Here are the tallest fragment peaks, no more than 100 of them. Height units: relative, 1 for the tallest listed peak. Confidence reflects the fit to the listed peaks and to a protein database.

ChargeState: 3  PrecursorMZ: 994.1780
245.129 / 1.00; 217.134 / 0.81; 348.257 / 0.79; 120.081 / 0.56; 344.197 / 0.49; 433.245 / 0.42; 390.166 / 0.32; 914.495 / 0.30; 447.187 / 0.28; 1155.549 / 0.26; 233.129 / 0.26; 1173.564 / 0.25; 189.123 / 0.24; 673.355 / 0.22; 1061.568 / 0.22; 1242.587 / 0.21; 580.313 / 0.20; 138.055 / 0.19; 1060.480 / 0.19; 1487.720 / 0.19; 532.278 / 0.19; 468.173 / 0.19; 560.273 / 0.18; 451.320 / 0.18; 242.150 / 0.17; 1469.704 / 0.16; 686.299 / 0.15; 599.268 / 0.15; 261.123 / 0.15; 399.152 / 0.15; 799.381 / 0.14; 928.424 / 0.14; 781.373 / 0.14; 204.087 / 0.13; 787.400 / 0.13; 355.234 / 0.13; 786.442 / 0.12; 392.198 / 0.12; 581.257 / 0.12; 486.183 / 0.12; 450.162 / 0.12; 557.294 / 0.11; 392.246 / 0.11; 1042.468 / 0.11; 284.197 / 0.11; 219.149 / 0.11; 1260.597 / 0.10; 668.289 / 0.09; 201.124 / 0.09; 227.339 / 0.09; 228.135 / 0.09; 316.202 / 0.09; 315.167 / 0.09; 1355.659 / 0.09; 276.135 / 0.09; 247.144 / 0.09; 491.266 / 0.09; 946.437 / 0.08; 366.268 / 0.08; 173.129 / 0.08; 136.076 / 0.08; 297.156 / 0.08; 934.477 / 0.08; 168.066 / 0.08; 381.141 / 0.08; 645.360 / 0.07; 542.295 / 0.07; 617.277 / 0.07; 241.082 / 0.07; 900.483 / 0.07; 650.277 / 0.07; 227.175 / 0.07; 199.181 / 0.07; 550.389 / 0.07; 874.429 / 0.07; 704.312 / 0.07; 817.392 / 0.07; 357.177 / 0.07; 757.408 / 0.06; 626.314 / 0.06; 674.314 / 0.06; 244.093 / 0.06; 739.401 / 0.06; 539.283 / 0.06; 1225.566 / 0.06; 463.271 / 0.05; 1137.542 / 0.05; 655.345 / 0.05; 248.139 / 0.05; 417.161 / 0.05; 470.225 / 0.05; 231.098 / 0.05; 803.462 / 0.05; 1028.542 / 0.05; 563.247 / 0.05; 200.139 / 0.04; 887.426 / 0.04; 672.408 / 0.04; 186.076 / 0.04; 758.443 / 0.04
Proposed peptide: EEGTSLSLENLSLNPYEGLLLQFPFVA
Confidence: 0.90
Error: +0.2 ppm; Intensity explained: 44%; Cleavages seen: 12 of 26; Taxon: Rattus norvegicus; Measured neutral mass: 2979.512 Da
Assigned peaks:
120.081: imm(F)
136.076: imm(Y)
189.123: y2
231.098: a2
241.082: b2-H2O
284.197: internal GLL
297.156: internal NLS-H2O
315.167: internal NLS
344.197: internal PFV
355.234: internal LLQ
357.177: internal LEN
390.166: internal PYE
392.198: internal FPF
399.152: b4-H2O
417.161: b4
433.245: y4
447.187: internal PYEG
486.183: b5-H2O
491.266: internal FPFV
560.273: internal PYEGL
580.313: y5
599.268: b6-H2O
617.277: b6
673.355: internal PYEGLL
686.299: b7-H2O
704.312: b7
799.381: b8-H2O
817.392: b8
928.424: b9-H2O
946.437: b9
1042.468: b10-H2O
1060.480: b10
1155.549: b11-H2O
1173.564: b11
1242.587: b12-H2O
1260.597: b12
1355.659: b13-H2O
1469.704: b14-H2O
1487.720: b14

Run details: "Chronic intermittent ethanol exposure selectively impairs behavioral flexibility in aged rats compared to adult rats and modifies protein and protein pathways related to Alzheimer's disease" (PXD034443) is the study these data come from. This one is from Rattus norvegicus. Protein cleavage by trypsin. Spectra were acquired on Q Exactive HF.